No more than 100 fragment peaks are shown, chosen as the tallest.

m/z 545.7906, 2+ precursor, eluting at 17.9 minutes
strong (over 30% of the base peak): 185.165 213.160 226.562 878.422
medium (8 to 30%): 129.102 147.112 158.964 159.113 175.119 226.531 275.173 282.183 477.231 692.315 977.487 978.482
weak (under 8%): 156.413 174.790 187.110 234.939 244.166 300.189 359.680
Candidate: IVSVTNSDAGK (very high)
Modified residues: none
Calculated mass: 1089.5666 Da
Mass error: +0.0 ppm
Bonds covered: 7 of 10
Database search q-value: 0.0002
Peak identities: 129.102 [y1-H2O+] | 147.112 [y1+] | 185.165 [a2+] | 187.110 [y2-NH3+] | 213.160 [b2+] | 275.173 [y3+] | 282.183 [b3-H2O+] | 300.189 [b3+] | 477.231 [y5+] | 692.315 [y7+] | 878.422 [y9+] | 977.487 [y10+]

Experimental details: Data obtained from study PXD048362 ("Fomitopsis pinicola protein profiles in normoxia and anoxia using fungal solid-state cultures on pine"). The biological source of the sample is Fomitopsis pinicola. Enzymatic digestion was performed using trypsin. Acquired on Orbitrap Exploris 480.